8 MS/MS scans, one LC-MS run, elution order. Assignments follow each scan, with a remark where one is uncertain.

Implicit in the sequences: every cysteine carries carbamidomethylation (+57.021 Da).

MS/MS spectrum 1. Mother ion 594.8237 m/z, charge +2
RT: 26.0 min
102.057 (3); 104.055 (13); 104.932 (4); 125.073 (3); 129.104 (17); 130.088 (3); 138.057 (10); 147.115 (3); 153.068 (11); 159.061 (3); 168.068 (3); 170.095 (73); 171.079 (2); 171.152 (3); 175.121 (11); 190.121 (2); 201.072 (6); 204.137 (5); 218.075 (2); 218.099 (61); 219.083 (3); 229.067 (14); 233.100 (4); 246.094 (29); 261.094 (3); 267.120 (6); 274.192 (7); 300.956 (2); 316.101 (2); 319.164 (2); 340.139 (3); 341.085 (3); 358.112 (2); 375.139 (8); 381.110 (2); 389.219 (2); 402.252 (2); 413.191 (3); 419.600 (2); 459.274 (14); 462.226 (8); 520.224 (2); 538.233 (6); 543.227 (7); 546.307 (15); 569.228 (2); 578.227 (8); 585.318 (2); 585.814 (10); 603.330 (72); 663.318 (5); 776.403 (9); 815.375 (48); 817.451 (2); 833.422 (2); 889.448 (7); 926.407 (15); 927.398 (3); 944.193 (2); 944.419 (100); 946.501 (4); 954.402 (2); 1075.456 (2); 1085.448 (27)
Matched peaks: 147.115 y_1; 204.137 y_2; 389.219 y_4; 817.451 y_8; 130.088 y_1-NH3; 102.057 a_1; 585.814 precursor-H2O++
Peptide call: ENKTDLVNAGK
Reliability: tentative, 60%
Other possibilities: none close
Neutral mass: 1187.633 Da

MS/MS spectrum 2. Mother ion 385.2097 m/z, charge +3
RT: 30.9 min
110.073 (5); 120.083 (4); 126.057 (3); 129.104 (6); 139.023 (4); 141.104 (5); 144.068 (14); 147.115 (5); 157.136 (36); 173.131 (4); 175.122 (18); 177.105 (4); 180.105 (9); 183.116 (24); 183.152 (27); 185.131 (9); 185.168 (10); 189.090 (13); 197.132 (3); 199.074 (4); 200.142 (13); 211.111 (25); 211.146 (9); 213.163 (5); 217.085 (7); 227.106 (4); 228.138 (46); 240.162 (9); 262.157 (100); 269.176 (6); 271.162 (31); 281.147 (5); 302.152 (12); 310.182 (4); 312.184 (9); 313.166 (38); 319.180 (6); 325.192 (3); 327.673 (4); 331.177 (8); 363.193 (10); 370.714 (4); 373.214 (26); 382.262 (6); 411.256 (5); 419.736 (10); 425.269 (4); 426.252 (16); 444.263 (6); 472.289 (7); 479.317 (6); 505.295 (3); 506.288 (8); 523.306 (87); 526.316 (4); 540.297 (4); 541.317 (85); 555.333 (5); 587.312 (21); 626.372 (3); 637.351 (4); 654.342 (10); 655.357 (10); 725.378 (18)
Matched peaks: 175.122 y_1; 411.256 y_3; 540.297 y_4; 654.342 y_5; 327.673 y_5++; 725.378 y_6; 363.193 y_6++; 419.736 y_7++; 217.085 b_2; 199.074 b_2-H2O; 189.090 a_2; 110.073 imm. H
Peptide call: DTVLANEHVR
Reliability: fairly confident, 90%
Other possibilities: none close
Chemical formula: C48H80N16O17 | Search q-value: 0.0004 | Species: Brochothrix thermosphacta | Neutral mass: 1152.607 Da

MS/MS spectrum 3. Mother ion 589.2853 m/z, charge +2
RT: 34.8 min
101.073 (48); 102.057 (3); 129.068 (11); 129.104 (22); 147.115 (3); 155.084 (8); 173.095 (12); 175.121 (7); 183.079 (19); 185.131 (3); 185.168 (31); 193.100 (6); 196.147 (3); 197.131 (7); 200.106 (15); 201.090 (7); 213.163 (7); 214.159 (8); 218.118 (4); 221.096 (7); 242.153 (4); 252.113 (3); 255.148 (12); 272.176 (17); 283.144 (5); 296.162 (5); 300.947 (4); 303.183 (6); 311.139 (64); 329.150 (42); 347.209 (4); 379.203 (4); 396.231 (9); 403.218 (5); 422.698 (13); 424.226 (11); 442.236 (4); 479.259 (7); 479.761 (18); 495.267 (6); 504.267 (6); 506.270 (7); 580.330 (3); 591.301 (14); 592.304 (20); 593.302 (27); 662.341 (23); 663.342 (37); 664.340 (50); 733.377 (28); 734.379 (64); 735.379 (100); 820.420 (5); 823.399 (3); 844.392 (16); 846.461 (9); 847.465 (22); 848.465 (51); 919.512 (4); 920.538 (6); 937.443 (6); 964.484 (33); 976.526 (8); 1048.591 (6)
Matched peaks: 175.121 y_1; 303.183 y_2; 844.392 y_7; 422.698 y_7++; 221.096 b_2; 193.100 a_2; 101.073 imm. Q; 102.057 imm. E
Peptide call: GYLPAEEDQR
Reliability: fairly confident, 90%
Other possibilities: none close
Chemical formula: C50H76N14O19 | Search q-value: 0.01 | Species: Brochothrix thermosphacta | Neutral mass: 1176.556 Da
Probably mixed in: EAQIAASTMPR/2 at m/z 587.81, with 201.090 b_2; 272.176 y_2; 329.150 b_3; 403.218 y_3; 442.236 b_4; 504.267 y_4; 591.301 y_5; 662.341 y_6; 733.377 y_7; 846.461 y_8

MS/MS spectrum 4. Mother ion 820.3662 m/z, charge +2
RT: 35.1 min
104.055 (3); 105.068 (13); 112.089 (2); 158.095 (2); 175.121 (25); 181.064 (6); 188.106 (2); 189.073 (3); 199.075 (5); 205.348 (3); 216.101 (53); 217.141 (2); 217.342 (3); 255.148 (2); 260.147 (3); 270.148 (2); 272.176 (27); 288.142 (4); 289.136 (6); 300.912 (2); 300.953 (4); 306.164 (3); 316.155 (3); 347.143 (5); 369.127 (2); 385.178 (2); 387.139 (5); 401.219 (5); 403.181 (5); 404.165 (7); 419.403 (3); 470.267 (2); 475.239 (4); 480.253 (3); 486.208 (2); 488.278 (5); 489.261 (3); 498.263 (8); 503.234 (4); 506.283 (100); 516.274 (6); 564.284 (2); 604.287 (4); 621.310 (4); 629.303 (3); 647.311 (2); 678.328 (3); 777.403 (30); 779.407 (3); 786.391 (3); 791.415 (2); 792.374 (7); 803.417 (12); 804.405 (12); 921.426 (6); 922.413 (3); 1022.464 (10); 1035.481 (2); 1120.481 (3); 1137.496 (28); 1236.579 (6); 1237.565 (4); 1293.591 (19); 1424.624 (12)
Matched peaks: 175.121 y_1; 272.176 y_2; 401.219 y_3; 564.284 y_4; 678.328 y_5; 792.374 y_6; 921.426 y_7; 1022.464 y_8; 1137.496 y_9; 1293.591 y_11; 1424.624 y_12; 216.101 b_2; 347.143 b_3; 404.165 b_4; 503.234 b_5; 158.095 y_1-NH3; 255.148 y_2-NH3; 199.075 b_2-NH3; 387.139 b_4-NH3; 486.208 b_5-NH3; 188.106 a_2; 475.239 a_5; 189.073 int MG; 288.142 int MGV; 316.155 int VDT; 104.055 imm. M; 112.089 imm. R-NH3
Peptide call: SQMGVDTENNYEPR
Reliability: confident, 99%
Other possibilities: none close
Chemical formula: C66H102N20O27S | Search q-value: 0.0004 | Species: Brochothrix thermosphacta | Neutral mass: 1638.718 Da

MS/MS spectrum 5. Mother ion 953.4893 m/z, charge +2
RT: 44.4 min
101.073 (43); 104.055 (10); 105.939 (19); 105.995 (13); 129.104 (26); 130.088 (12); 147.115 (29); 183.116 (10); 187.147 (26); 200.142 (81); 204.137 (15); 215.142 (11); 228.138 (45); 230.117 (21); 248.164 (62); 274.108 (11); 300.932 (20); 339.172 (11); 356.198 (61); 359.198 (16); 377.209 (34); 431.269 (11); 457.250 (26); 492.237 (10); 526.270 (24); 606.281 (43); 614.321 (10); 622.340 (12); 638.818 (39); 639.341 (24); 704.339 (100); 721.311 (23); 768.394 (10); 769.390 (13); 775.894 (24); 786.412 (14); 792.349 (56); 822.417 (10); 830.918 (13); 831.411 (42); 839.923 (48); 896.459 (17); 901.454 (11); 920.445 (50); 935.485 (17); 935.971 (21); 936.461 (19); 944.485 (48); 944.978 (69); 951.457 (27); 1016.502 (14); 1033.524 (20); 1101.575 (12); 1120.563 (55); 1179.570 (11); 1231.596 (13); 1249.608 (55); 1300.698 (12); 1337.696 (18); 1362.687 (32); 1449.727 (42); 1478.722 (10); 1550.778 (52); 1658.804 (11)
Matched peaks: 147.115 y_1; 248.164 y_2; 377.209 y_3; 492.237 y_4; 606.281 y_5; 721.311 y_6; 792.349 y_7; 920.445 y_8; 1033.524 y_9; 1120.563 y_10; 1249.608 y_11; 1362.687 y_12; 1449.727 y_13; 1550.778 y_14; 775.894 y_14++; 839.923 y_15++; 896.459 y_16++; 228.138 b_2; 356.198 b_3; 457.250 b_4; 786.412 b_7; 1300.698 b_12; 1658.804 b_15; 129.104 y_1-H2O; 130.088 y_1-NH3; 359.198 y_3-H2O; 1016.502 y_9-NH3; 1231.596 y_11-H2O; 830.918 y_15-H2O++; 831.411 y_15-NH3++; 339.172 b_3-NH3; 526.270 b_5-H2O; 768.394 b_7-H2O; 769.390 b_7-NH3; 200.142 a_2; 944.485 precursor-H2O++; 944.978 precursor-NH3++; 230.117 int QT; 101.073 imm. Q
Peptide call: NLQTSLESLKADNDETK
Reliability: confident, 99%
Other possibilities: none close
Chemical formula: C78H132N22O33 | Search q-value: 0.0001 | Species: Brochothrix thermosphacta | Neutral mass: 1904.964 Da

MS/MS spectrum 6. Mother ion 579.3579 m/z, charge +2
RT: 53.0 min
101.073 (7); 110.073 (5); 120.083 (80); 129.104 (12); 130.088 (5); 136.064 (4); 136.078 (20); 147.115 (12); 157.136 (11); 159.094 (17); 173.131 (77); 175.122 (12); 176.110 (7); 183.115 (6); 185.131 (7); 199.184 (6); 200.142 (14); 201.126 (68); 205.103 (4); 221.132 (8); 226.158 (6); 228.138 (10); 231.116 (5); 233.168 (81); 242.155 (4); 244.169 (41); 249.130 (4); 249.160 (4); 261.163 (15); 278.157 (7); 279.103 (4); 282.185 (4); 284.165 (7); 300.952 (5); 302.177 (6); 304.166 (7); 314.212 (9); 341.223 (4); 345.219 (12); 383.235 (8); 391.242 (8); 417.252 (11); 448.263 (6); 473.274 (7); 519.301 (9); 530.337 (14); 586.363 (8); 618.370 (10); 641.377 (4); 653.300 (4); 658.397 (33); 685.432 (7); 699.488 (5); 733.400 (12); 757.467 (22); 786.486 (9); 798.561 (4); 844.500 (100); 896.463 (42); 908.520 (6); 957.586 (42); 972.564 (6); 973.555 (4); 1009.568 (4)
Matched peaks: 175.122 y_1; 304.166 y_2; 417.252 y_3; 530.337 y_4; 658.397 y_5; 757.467 y_6; 844.500 y_7; 957.586 y_8; 201.126 b_2; 314.212 b_3; 641.377 y_5-NH3; 183.115 b_2-H2O; 383.235 b_4-H2O; 173.131 a_2; 200.142 int VQ-CO; 228.138 int VQ; 242.155 int QI; 341.223 int VQI; 101.073 imm. Q
Peptide call: SLISVQIIER
Reliability: confident, 99%
Other possibilities: none close
Chemical formula: C51H92N14O16 | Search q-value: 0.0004 | Species: Brochothrix thermosphacta | Neutral mass: 1156.701 Da
Probably mixed in: FIYDVAGFPK/2 at m/z 578.81, with 147.115 y_1; 244.169 y_2; 261.163 b_2; 391.242 y_3; 448.263 y_4; 519.301 y_5; 618.370 y_6; 733.400 y_7; 896.463 y_8

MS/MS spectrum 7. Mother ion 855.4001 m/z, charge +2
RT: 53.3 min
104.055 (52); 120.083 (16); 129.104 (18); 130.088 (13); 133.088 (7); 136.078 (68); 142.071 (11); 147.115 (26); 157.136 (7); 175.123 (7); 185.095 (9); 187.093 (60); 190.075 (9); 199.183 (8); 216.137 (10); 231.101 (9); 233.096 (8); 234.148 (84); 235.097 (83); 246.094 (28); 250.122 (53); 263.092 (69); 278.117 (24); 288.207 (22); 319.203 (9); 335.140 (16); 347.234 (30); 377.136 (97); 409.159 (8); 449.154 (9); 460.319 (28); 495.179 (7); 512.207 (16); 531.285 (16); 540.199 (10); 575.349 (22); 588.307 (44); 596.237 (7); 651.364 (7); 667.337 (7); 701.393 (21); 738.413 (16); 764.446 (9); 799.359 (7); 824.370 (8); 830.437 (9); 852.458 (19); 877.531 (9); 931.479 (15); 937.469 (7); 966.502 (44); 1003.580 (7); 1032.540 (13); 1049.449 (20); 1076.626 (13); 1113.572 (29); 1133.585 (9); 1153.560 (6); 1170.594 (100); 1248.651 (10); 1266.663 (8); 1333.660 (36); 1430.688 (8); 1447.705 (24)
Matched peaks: 147.115 y_1; 234.148 y_2; 347.234 y_3; 460.319 y_4; 575.349 y_5; 738.413 y_6; 852.458 y_7; 966.502 y_8; 1113.572 y_9; 1170.594 y_10; 1333.660 y_11; 667.337 y_11++; 1447.705 y_12; 263.092 b_2; 377.136 b_3; 540.199 b_4; 129.104 y_1-H2O; 130.088 y_1-NH3; 216.137 y_2-H2O; 1153.560 y_10-NH3; 1430.688 y_12-NH3; 235.097 a_2; 512.207 a_4; 246.094 int MN; 250.122 int NY-CO; 278.117 int NY; 335.140 int NYG; 409.159 int MNY; 104.055 imm. M; 120.083 imm. F; 136.078 imm. Y
Peptide call: MMNYGFNNYDLISK
Reliability: confident, 99%
Other possibilities: none close
Chemical formula: C76H112N18O23S2 | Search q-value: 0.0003 | Neutral mass: 1708.786 Da

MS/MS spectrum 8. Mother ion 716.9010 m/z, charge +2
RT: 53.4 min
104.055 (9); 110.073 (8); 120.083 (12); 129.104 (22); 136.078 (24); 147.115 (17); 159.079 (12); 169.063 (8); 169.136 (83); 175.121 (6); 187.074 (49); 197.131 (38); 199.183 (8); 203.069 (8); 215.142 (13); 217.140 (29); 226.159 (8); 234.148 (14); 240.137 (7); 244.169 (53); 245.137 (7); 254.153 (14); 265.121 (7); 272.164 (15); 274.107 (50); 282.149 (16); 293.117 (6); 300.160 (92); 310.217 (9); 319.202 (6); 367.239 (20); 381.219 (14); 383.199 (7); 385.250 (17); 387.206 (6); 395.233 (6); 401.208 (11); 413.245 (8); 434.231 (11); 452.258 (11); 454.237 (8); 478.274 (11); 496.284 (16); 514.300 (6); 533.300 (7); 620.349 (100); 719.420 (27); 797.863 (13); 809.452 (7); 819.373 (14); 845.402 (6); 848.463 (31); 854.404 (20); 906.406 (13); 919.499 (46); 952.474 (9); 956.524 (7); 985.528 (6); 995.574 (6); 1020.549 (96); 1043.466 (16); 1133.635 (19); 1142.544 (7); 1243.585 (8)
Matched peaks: 147.115 y_1; 234.148 y_2; 381.219 y_3; 452.258 y_4; 620.349 y_6; 719.420 y_7; 848.463 y_8; 919.499 y_9; 1020.549 y_10; 1133.635 y_11; 187.074 b_2; 300.160 b_3; 413.245 b_4; 129.104 y_1-H2O; 169.063 b_2-H2O; 282.149 b_3-H2O; 395.233 b_4-H2O; 496.284 b_5-H2O; 159.079 a_2; 272.164 a_3; 385.250 a_4; 169.136 int VP-CO; 197.131 int VP; 215.142 int IT; 240.137 int PAA; 387.206 int PAAF; 401.208 int TAEV; 120.083 imm. F
Peptide call: EGLITAEVPAAFSK
Reliability: confident, 99%
Other possibilities: none close
Chemical formula: C65H105N15O21 | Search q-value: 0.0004 | Neutral mass: 1431.787 Da

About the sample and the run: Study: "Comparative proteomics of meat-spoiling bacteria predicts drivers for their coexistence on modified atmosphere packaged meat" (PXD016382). The protease used was trypsin. Spectra from Q Exactive HF-X, fragmentation method HCD.